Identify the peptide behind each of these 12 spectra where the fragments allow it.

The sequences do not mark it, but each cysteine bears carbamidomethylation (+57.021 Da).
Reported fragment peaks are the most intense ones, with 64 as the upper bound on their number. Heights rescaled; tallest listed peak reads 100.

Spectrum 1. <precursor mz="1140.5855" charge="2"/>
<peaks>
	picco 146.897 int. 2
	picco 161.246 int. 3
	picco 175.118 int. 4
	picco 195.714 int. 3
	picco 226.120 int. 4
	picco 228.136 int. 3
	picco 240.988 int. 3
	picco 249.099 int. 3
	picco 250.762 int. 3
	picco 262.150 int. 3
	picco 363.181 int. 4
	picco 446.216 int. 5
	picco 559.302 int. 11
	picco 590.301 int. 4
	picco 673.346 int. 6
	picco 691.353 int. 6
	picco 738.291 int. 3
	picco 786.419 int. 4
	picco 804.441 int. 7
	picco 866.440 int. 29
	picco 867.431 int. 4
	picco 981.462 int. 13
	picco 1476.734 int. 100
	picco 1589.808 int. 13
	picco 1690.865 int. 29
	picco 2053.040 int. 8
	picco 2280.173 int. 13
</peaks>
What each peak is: 175.118 [y1], 226.120 [PQ internal], 228.136 [b2], 262.150 [y2], 363.181 [PQH internal], 590.301 [b5], 673.346 [b6-18], 691.353 [b6], 786.419 [b7-18], 804.441 [b7], 866.440 [y8], 981.462 [y9], 1476.734 [y14], 1589.808 [y15], 1690.865 [y16], 2053.040 [y19], 2280.173 [prec]
Rank 1: INPQHTIPAIVDDGFALSESR
ID confidence: probable
Could also be: none

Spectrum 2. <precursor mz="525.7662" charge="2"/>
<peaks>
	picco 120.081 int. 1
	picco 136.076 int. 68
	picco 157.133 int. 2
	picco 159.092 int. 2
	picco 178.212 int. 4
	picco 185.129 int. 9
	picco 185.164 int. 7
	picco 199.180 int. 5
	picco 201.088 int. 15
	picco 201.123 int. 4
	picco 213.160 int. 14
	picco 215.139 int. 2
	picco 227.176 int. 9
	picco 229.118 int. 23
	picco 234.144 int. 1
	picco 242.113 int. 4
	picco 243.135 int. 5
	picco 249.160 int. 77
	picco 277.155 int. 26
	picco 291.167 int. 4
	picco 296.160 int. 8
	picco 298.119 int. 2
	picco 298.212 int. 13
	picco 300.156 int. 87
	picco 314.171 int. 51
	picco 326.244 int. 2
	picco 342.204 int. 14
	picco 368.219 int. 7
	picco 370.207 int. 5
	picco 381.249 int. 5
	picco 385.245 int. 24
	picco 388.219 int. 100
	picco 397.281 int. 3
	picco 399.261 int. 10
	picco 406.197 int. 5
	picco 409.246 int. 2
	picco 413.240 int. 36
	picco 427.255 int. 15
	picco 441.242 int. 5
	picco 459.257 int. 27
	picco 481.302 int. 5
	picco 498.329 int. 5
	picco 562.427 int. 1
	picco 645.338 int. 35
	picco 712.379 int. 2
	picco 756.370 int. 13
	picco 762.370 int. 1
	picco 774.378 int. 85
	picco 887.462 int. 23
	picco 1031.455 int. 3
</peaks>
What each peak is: 136.076 [immonium Y], 159.092 [immonium W], 215.139 [LE-28 internal], 234.144 [y2], 242.113 [PGS internal], 243.135 [LE internal], 249.160 [a2], 277.155 [b2], 291.167 [y3], 370.207 [y4-18], 388.219 [y4], 406.197 [b3], 441.242 [y5-18], 459.257 [y5], 645.338 [y6], 756.370 [y7-18], 774.378 [y7], 887.462 [y8]
Rank 1: YLEWAPGSK
ID confidence: secure
Could also be: none

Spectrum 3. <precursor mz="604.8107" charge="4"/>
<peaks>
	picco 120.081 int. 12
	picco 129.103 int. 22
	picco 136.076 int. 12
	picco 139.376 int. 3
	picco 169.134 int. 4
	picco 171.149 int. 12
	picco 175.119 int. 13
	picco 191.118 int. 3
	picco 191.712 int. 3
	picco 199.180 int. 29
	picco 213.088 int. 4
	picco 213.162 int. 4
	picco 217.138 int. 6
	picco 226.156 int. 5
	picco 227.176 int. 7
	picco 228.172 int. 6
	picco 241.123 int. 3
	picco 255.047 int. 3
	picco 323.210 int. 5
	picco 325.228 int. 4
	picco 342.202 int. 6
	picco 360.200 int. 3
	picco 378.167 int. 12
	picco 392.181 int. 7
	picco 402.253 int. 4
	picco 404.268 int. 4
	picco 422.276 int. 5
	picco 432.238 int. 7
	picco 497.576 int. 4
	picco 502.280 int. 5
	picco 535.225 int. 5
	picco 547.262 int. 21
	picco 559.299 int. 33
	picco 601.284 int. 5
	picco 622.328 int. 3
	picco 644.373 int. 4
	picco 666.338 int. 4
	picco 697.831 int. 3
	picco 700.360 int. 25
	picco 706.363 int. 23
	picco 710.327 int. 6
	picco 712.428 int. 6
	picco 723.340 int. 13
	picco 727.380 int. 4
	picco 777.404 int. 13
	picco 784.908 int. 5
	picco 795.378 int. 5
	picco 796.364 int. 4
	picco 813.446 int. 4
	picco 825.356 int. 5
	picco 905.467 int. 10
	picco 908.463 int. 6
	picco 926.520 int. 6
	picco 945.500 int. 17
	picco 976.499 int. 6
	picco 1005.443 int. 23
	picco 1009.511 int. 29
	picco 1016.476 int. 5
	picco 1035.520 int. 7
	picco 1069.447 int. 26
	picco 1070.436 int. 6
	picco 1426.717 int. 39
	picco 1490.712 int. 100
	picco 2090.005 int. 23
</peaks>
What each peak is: 136.076 [immonium Y], 175.119 [y1], 199.180 [a2], 227.176 [b2], 323.210 [PPK internal], 422.276 [PPKV internal], 432.238 [y3], 497.576 [y12(3+)], 535.225 [y8(2+)], 547.262 [y4], 710.327 [y5], 712.428 [b6], 825.356 [y6], 926.520 [b8], 1005.443 [y8-64], 1069.447 [y8], 1426.717 [y12-64], 1490.712 [y12]
Rank 1: IIVKEEVDPPKVPM[+15.9949]DYDWAR
ID confidence: probable
Could also be: none

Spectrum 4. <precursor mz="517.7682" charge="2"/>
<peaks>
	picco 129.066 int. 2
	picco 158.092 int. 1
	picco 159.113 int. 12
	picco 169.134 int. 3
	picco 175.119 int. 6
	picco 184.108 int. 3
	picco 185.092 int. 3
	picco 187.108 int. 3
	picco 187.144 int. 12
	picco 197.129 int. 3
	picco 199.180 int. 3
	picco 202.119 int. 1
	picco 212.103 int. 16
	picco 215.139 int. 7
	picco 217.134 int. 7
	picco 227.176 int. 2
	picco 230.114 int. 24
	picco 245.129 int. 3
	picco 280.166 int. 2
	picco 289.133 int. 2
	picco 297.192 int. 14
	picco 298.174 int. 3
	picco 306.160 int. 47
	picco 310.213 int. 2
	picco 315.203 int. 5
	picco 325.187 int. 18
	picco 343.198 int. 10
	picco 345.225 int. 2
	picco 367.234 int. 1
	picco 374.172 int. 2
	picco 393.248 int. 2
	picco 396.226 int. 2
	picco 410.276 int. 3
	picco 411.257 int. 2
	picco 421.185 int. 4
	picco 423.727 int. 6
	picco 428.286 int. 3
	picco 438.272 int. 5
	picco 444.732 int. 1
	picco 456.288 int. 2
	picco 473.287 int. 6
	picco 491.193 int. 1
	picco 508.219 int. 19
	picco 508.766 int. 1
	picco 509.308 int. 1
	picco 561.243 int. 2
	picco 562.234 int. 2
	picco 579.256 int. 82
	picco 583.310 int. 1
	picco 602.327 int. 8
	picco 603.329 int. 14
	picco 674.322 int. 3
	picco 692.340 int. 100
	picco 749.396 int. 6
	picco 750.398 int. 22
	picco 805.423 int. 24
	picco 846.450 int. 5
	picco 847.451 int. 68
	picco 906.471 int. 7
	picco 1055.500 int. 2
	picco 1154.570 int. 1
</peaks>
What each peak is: 129.066 [b2], 158.092 [y1-17], 175.119 [y1], 187.144 [TL-28 internal], 197.129 [TL-18 internal], 199.180 [LL-28 internal], 202.119 [a3], 212.103 [b3-18], 215.139 [TL internal], 227.176 [LL internal], 230.114 [b3], 289.133 [y2-17], 306.160 [y2], 315.203 [a4], 325.187 [b4-18], 343.198 [b4], 421.185 [y3], 438.272 [b5-18], 444.732 [y8-18(2+)], 491.193 [y4-17], 508.219 [y4], 508.766 [prec-18(2+)], 509.308 [b6-18], 561.243 [y5-18], 562.234 [y5-17], 579.256 [y5], 692.340 [y6], 805.423 [y7], 906.471 [y8]
Rank 1: GATLLASDMR
ID confidence: secure
Could also be: none

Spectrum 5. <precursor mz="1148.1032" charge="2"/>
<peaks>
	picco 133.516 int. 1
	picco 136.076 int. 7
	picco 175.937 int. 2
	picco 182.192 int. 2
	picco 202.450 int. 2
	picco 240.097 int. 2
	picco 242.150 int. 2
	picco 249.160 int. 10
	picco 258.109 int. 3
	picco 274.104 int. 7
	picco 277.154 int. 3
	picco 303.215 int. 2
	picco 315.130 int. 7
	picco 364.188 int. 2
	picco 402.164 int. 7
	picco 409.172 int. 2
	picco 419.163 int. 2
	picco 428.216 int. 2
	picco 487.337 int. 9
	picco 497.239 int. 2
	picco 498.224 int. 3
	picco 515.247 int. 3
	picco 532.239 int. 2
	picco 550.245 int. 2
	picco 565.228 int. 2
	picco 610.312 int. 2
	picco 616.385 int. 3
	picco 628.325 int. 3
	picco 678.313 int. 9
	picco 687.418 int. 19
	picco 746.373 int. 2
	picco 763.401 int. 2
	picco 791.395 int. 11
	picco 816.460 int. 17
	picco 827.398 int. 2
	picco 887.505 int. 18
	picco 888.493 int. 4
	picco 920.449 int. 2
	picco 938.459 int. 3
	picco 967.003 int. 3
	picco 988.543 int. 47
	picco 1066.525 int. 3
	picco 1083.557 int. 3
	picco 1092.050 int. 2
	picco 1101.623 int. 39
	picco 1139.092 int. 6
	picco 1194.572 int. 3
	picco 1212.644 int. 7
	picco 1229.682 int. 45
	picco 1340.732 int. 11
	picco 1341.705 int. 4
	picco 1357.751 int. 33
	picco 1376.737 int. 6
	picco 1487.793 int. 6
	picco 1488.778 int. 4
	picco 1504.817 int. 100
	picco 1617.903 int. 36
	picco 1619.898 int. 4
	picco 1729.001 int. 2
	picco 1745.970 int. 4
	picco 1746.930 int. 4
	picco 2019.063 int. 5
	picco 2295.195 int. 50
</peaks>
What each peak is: 136.076 [immonium Y], 240.097 [EQ-18 internal], 242.150 [QL internal], 249.160 [a2], 258.109 [EQ internal], 274.104 [SGE internal], 277.154 [b2], 303.215 [y2], 315.130 [GEQ internal], 364.188 [b3], 402.164 [SGEQ internal], 428.216 [GEQL internal], 487.337 [y4], 532.239 [b5-18], 550.245 [b5], 616.385 [y5], 678.313 [b6], 687.418 [y6], 763.401 [a7], 791.395 [b7], 816.460 [y7], 887.505 [y8], 920.449 [b8-18], 938.459 [b8], 988.543 [y9], 1066.525 [b9], 1101.623 [y10], 1139.092 [prec-18(2+)], 1194.572 [b10], 1229.682 [y11], 1340.732 [y12-17], 1357.751 [y12], 1487.793 [y13-17], 1504.817 [y13], 1617.903 [y14], 1745.970 [y15], 2019.063 [y18], 2295.195 [prec]
Rank 1: LYSGEQLFQQLTAEAEALRK
ID confidence: secure
Could also be: none

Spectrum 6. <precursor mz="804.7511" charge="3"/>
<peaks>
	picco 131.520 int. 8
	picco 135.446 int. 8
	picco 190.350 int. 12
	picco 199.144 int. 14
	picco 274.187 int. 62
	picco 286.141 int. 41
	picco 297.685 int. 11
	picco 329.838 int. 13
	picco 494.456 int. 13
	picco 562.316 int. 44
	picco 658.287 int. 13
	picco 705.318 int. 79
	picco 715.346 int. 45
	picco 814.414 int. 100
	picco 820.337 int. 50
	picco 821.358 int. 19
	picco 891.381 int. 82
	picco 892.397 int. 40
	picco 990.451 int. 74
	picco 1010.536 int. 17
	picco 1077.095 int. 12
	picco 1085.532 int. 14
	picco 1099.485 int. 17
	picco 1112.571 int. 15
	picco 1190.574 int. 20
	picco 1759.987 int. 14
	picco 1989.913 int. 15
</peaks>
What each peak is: 199.144 [b2], 274.187 [y2], 286.141 [VAD internal], 705.318 [y7], 715.346 [b7], 814.414 [b8], 820.337 [y8], 891.381 [y9], 990.451 [y10], 1010.536 [b10], 1085.532 [y11-18], 1190.574 [y12]
Rank 1: VVVECGAVPVLVSLVADGGSDDVR
ID confidence: probable
Could also be: none

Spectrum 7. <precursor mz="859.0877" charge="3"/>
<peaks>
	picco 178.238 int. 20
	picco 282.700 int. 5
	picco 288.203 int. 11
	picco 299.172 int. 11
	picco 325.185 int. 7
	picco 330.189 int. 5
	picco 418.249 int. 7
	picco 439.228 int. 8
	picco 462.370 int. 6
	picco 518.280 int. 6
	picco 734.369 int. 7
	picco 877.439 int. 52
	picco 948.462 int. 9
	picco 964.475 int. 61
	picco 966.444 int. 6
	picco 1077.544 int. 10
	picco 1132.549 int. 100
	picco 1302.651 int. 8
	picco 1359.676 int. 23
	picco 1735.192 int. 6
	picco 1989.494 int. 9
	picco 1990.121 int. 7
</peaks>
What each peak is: 299.172 [b3], 325.185 [PNI internal], 439.228 [y7(2+)], 877.439 [y7], 964.475 [y8], 1077.544 [y9], 1302.651 [y11-18]
Rank 1: LGQFICPDPNIDQISPETQQFK
ID confidence: uncertain
Could also be: none

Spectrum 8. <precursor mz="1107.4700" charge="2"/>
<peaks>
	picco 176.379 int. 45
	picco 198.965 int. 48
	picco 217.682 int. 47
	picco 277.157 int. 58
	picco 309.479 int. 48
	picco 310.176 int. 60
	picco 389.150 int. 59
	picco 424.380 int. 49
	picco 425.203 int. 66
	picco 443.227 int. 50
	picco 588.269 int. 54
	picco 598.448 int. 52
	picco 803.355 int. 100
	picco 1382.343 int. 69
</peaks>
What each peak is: 277.157 [b2], 310.176 [y2], 389.150 [LCD internal], 425.203 [y3], 443.227 [NLTN internal], 588.269 [y4], 803.355 [y6]
Rank 1: YLCDLAQCCNLTNYDYK
ID confidence: probable
Could also be: none

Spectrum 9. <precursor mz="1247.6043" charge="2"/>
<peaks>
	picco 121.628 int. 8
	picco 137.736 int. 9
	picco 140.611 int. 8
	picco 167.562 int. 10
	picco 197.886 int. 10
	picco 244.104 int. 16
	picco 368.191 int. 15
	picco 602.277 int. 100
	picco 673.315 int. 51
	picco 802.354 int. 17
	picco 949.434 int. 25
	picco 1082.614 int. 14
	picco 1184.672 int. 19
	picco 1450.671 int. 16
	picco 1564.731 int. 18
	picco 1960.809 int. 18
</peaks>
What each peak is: 602.277 [y5], 673.315 [y6], 802.354 [y7], 949.434 [y8], 1450.671 [y13]
Rank 1: EQGVEFLQLATTDIFEAPDQDK
ID confidence: uncertain
Could also be: none

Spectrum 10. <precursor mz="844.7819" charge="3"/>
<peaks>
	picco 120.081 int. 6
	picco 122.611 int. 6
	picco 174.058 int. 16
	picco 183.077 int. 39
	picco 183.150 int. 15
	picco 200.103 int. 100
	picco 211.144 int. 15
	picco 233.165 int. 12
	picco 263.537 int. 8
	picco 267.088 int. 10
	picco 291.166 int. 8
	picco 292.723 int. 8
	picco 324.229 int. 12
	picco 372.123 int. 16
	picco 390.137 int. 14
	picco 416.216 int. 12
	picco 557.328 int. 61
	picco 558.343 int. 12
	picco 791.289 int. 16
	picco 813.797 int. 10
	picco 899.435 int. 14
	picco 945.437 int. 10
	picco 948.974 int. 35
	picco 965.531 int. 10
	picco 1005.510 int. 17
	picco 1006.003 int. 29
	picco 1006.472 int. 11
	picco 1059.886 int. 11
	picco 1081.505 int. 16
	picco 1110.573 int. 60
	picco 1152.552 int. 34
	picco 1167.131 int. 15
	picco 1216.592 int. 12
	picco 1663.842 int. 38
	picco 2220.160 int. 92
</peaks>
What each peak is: 183.077 [b2-17], 183.150 [LP-28 internal], 200.103 [b2], 211.144 [LP internal], 324.229 [LPL internal], 557.328 [y5], 899.435 [y16(2+)], 948.974 [y17(2+)], 1005.510 [y18(2+)], 1006.003 [y18(2+)+i], 1110.573 [y20(2+)], 1167.131 [y21(2+)], 2220.160 [y20]
Rank 1: AQLPLLVEDAARPEKNDDPEALK
ID confidence: probable
Could also be: none

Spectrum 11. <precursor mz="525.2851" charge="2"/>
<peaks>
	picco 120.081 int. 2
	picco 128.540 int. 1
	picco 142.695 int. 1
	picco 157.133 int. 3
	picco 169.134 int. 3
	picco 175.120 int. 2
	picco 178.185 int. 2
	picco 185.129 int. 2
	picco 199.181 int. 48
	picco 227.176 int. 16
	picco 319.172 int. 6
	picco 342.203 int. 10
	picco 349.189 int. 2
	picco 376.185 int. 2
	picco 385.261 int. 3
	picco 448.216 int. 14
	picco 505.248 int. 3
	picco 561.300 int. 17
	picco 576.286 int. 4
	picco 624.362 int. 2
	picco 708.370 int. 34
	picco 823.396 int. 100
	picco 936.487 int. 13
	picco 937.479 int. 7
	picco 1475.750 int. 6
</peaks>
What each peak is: 120.081 [immonium F], 175.120 [y1], 199.181 [a2], 227.176 [b2], 319.172 [y3], 342.203 [b3], 376.185 [LDF internal], 448.216 [y4], 561.300 [y5], 708.370 [y6], 823.396 [y7], 936.487 [y8]
Rank 1: LLDFLESGR
ID confidence: secure
Could also be: none

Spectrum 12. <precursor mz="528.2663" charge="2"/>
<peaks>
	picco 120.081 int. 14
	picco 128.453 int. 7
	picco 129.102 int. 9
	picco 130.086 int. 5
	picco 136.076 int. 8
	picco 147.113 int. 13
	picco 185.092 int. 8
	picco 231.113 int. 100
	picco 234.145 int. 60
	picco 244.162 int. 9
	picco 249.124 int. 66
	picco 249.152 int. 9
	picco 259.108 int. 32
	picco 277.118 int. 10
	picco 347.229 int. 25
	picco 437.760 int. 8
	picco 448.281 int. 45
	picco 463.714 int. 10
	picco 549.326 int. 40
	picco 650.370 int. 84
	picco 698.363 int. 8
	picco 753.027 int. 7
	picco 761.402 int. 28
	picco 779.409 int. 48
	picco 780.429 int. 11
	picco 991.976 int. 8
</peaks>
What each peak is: 120.081 [immonium F], 129.102 [y1-18], 130.086 [y1-17], 147.113 [y1], 234.145 [y2], 249.124 [a2], 259.108 [b2-18], 277.118 [b2], 347.229 [y3], 448.281 [y4], 549.326 [y5], 650.370 [y6], 761.402 [y7-18], 779.409 [y7]
Rank 1: EFETTTISK
ID confidence: secure
Could also be: none

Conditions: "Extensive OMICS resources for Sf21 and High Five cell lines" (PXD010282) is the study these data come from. Species listed for the study: Spodoptera frugiperda and Trichoplusia ni. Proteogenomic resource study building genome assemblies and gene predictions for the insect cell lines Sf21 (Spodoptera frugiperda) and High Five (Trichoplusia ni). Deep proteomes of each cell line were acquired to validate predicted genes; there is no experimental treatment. Digested with trypsin. Note that fragments of known charge are reported as if singly charged.